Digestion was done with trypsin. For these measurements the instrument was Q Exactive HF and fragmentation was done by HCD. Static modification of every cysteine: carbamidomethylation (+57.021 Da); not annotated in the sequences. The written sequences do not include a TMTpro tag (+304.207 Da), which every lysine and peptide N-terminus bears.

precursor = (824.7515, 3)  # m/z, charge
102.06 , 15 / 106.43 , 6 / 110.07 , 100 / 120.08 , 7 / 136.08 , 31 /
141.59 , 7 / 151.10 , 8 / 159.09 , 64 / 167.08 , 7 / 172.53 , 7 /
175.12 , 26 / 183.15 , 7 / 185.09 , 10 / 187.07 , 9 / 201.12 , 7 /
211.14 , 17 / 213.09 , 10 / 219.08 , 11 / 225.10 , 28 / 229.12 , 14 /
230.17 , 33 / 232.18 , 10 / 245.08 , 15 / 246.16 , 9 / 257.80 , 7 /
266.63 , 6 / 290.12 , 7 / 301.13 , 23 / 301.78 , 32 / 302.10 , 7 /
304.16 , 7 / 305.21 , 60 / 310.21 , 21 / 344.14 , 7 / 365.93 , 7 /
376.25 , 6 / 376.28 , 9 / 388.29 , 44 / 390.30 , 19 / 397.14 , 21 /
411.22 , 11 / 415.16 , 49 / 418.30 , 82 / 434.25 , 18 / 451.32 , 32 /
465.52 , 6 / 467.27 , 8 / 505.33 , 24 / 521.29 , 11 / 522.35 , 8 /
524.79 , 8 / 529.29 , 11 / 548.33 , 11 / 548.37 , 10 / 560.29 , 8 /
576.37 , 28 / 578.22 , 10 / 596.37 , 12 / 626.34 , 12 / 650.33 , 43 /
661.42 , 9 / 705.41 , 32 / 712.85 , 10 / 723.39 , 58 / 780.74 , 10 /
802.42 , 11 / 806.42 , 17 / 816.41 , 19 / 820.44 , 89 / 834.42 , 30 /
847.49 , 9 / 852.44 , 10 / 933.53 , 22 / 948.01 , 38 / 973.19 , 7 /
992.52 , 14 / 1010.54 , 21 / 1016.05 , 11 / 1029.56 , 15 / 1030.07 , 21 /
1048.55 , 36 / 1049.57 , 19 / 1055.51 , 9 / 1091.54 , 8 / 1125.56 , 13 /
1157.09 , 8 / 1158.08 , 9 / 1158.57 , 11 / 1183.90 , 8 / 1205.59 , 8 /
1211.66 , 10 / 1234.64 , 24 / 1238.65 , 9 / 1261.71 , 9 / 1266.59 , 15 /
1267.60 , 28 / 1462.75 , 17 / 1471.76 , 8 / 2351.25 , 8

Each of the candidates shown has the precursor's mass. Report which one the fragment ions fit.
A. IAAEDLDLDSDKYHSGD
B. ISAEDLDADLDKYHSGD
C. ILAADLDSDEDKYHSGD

ISAEDLDADLDKYHSGD (B).

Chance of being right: 99%
Peak annotations: {"imm(E)": 102.06, "imm(H)": 110.07, "imm(Y)": 136.08, "internal-DAD": 302.10, "intact tag": 305.21, "internal-DLD": 344.14, "a1": 390.30, "y4-H2O": 397.14, "y4": 415.16, "b1": 418.30, "b2": 505.33, "a3": 548.37, "b3": 576.37, "y5": 578.22, "internal-LDK": 661.42, "b4": 705.41, "y10++": 712.85, "b5-H2O": 802.42, "b5": 820.44, "b6": 933.53, "b12++": 948.01, "y6-H2O": 992.52, "y6": 1010.54, "b13++": 1029.56, "b13++ isotope": 1030.07, "b7": 1048.55, "y7": 1125.56, "y8": 1238.65, "b11": 1462.75}